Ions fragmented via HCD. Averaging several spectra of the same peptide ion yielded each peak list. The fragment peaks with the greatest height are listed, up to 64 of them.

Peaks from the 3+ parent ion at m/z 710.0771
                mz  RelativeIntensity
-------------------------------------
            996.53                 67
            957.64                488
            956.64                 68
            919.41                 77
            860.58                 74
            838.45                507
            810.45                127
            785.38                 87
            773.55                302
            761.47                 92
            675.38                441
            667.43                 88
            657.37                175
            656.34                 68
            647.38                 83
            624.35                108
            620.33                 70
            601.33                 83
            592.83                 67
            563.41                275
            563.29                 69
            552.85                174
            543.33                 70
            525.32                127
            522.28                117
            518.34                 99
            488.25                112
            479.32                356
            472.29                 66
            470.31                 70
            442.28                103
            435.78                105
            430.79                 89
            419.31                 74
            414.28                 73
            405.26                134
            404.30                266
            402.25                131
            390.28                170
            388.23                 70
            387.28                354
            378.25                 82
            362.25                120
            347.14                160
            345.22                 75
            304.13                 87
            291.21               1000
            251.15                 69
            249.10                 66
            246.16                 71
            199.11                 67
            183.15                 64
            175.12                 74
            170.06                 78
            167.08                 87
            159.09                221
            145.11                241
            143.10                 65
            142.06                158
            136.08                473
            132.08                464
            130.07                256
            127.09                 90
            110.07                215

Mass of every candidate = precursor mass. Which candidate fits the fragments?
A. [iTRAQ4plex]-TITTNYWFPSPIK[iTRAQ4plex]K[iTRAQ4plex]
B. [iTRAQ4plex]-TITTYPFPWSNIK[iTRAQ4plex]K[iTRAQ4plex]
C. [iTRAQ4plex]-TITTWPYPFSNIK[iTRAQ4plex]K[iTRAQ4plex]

A - [iTRAQ4plex]-TITTNYWFPSPIK[iTRAQ4plex]K[iTRAQ4plex].

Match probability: 0.99
Peaks accounted for: 136.08 -> immonium Y, 145.11 -> tag ion, 159.09 -> immonium W, 246.16 -> b1, 291.21 -> y1, 387.28 -> y4^2+, 430.79 -> y5^2+, 442.28 -> b3-18, 470.31 -> y6-18^2+, 479.32 -> y6^2+, 543.33 -> b4-18, 552.85 -> y7^2+, 563.41 -> y2, 647.38 -> a5, 657.37 -> b5-18, 667.43 -> int. PSPIK[iTRAQ4plex], 675.38 -> b5, 773.55 -> y4, 810.45 -> a6, 838.45 -> b6, 860.58 -> y5, 957.64 -> y6